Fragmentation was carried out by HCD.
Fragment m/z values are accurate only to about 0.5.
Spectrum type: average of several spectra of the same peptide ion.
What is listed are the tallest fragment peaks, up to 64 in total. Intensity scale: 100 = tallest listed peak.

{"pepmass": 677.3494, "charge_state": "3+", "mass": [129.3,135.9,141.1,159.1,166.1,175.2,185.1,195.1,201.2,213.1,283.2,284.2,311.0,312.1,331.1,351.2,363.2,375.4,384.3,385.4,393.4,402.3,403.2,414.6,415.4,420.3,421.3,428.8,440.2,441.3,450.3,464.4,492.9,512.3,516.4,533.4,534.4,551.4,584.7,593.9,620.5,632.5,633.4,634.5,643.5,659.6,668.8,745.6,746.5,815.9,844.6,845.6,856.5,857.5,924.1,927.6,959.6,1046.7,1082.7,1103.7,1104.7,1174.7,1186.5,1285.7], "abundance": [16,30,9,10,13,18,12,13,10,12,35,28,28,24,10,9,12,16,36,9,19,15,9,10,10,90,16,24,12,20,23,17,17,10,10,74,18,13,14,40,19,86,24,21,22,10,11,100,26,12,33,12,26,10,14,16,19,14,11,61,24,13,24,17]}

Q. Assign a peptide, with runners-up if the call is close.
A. GHGVVTSM[Oxidation]AAGSDVIVLGTSR
Est. probability: 0.99

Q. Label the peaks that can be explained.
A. 745.6 -> y(7) | 420.3 -> y(4) | 632.5 -> y(6) | 533.4 -> y(5) | 1103.7 -> y(11) | 593.9 -> b(13)++ | 844.6 -> y(8) | 746.5 -> y(7) isotope | 856.5 -> b(9) | 1104.7 -> y(11) isotope | 633.4 -> y(6) isotope | 1186.5 -> b(13) | 428.8 -> b(9)++ | 450.3 -> b(5) | 643.5 -> b(14)++ | 393.4 -> b(8)++ | 959.6 -> y(9) | 620.5 -> b(7)-H2O | 534.4 -> y(5) isotope | 175.2 -> y(1) | 1285.7 -> b(14) | 464.4 -> b(10)++ | 492.9 -> b(11)++ | 927.6 -> b(10) | 421.3 -> y(4) isotope | 402.3 -> y(4)-H2O | 1046.7 -> y(10) | 195.1 -> b(2) | 1174.7 -> y(12) | 551.4 -> b(6) | 845.6 -> y(8) isotope | 363.2 -> y(3) | 857.5 -> b(9) isotope | 516.4 -> y(5)-NH3 | 351.2 -> b(4)

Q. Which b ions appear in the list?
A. b2, b4, b5, b6, b8, b9, b10, b11, b13 and b14.

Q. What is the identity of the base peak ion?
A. m/z 745.6 is due to y(7), that is, the last 7 residues (IVLGTSR), charge 1+.